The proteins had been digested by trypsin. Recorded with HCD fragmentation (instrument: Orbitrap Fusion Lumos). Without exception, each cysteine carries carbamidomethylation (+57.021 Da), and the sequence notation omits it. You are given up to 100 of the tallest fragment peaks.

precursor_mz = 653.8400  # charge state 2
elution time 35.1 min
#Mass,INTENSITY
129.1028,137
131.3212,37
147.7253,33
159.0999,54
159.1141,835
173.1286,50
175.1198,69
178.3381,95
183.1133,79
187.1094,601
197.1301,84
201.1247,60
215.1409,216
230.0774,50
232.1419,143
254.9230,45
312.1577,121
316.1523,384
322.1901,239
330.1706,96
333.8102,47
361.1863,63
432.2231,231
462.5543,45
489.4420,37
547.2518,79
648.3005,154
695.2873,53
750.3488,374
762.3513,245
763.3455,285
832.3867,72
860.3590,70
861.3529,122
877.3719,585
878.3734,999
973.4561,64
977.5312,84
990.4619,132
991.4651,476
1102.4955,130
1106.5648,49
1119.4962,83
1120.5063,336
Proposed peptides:
* VTEVKPSEDFR (confidence 0.90)
Modifications: none; Theoretical neutral mass: 1305.6565 Da; Precursor error: +6.9 ppm; Intensity explained: 15%; Backbone bonds with an ion: 5 of 10
Identified fragments: y1 175.1198, y2 322.1901, y6 750.3488, y8 977.5312, y9 1106.5648, b2 201.1247, b3 330.1706, b2-H2O 183.1133, b3-H2O 312.1577, a2 173.1286